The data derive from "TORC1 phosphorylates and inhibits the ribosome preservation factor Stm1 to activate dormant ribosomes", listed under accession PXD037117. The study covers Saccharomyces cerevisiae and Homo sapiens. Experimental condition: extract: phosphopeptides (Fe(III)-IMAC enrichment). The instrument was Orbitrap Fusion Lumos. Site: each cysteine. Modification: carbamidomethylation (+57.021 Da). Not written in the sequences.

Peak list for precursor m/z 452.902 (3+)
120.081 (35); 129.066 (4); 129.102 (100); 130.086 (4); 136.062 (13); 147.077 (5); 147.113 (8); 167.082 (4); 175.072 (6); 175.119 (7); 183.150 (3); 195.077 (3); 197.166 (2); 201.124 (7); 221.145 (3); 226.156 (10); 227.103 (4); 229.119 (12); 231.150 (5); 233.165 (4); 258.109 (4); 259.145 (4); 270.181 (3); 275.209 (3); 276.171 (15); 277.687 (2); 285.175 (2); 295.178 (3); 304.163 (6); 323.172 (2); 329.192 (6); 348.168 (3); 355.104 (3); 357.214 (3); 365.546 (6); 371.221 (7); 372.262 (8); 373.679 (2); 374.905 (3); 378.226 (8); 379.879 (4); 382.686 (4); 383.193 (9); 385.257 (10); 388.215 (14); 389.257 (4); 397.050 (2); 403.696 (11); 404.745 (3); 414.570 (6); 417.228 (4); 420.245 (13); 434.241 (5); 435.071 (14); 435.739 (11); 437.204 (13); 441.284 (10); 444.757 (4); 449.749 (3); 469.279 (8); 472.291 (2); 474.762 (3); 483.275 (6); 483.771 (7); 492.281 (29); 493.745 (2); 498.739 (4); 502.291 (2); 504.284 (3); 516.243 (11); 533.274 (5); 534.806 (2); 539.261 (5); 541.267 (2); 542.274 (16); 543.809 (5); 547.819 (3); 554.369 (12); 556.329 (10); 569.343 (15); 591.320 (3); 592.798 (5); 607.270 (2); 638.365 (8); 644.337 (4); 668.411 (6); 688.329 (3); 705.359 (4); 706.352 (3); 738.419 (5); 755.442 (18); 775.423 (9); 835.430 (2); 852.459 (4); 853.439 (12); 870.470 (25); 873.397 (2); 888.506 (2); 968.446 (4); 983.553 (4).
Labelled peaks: 129.102 -> y1-H2O, 120.081 -> immonium F, 492.281 -> y9-H3PO4 2+, 870.470 -> y8-H3PO4, 755.442 -> y7-H3PO4, 276.171 -> b2, 420.245 -> precursor-H3PO4 3+, 554.369 -> y5-H3PO4, 435.739 -> y8-H3PO4 2+, 441.284 -> y4-H3PO4, 556.329 -> y10-H3PO4 2+, 378.226 -> y7-H3PO4 2+, 372.262 -> y3, 147.113 -> y1, 668.411 -> y6-H3PO4, 539.261 -> y4, 130.086 -> y1-NH3, 983.553 -> y9-H3PO4, 389.257 -> b3, 705.359 -> b6, 968.446 -> y8, 259.145 -> b2-NH3, 275.209 -> y2, 221.145 -> y4-H3PO4 2+, 706.352 -> b6 iso1, 504.284 -> b4, 591.320 -> b5, 357.214 -> int. KID, 688.329 -> b6-NH3, 541.267 -> y9 2+, 277.687 -> y5-H3PO4 2+
Best hit: FKIDSNIS(ph)PKK
Probability: 99%
Monoisotopic mass: 1355.6850 Da | Explained intensity: 48% | Order not fixed by the main ion series: F1-K2